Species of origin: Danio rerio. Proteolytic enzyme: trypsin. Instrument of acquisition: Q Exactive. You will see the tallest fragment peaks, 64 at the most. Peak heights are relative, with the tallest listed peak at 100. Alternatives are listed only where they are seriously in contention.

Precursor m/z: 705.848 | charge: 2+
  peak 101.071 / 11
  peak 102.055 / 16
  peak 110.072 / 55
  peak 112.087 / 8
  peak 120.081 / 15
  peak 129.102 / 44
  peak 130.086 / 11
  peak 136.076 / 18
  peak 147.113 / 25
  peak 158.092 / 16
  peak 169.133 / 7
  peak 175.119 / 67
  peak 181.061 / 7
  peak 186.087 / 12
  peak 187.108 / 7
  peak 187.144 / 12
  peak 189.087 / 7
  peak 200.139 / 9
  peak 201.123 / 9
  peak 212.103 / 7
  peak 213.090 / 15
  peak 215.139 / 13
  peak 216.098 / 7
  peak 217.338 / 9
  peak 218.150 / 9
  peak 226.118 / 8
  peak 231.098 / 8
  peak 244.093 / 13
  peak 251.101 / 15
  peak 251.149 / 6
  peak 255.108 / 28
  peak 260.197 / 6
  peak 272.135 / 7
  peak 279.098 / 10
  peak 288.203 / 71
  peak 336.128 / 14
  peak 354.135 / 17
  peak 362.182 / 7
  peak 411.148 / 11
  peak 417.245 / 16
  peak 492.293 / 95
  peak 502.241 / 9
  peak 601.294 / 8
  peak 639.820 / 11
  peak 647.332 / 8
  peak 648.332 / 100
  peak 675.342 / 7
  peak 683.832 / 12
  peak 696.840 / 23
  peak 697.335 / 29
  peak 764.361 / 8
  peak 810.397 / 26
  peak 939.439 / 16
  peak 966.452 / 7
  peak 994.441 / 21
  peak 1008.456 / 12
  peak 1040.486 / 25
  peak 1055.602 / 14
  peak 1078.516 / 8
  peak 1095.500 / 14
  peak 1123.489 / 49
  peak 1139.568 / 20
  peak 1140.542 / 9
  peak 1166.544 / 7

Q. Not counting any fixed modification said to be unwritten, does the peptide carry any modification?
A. No.

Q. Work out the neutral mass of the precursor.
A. Computed: 1409.681 Da. Method: (m/z − 1.00728) × 2.

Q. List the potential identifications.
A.
- DRVTEYTEELR	0.99

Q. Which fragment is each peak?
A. 102.055 E immonium, 112.087 R-NH3 immonium, 136.076 Y immonium, 158.092 y1-NH3, 175.119 y1, 201.123 int(VT), 231.098 int(TE), 255.108 b2-NH3, 272.135 b2, 288.203 y2, 417.245 y3, 601.294 b5, 639.820 y10-NH3++, 647.332 y5, 648.332 y10++, 696.840 p-H2O++, 697.335 p-NH3++, 764.361 b6, 810.397 y6, 939.439 y7, 966.452 a8, 994.441 b8, 1040.486 y8, 1095.500 a9, 1123.489 b9

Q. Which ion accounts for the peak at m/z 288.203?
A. The identity of the m/z 288.203 peak is y2: the last 2 residues (LR), charge 1+.

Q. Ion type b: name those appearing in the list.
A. b2, b5, b6, b8 and b9.